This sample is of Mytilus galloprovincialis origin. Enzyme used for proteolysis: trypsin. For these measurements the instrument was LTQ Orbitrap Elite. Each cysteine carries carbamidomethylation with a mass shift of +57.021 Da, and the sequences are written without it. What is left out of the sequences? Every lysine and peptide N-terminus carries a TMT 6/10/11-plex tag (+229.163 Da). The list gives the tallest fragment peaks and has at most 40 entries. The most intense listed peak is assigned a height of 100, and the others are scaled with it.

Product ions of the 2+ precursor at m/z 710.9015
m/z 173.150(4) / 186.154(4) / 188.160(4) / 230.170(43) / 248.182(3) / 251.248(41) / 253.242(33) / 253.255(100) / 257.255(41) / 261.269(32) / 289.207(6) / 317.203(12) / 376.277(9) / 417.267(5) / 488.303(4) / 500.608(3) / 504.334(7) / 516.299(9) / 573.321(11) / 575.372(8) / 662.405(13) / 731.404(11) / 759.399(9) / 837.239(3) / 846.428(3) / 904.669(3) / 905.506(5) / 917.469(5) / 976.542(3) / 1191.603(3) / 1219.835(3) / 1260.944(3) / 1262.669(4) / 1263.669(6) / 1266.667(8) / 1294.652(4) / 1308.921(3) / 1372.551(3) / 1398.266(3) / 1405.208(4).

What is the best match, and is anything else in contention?
SQAGWSAQK, 0.99

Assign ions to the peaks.
376.28 -> y1, 504.33 -> y2, 575.37 -> y3, 662.41 -> y4, 905.51 -> y6, 976.54 -> y7, 317.20 -> b1, 516.30 -> b3, 573.32 -> b4, 759.40 -> b5, 846.43 -> b6, 917.47 -> b7, 289.21 -> a1, 417.27 -> a2, 488.30 -> a3, 731.40 -> a5, 230.17 -> cleaved tag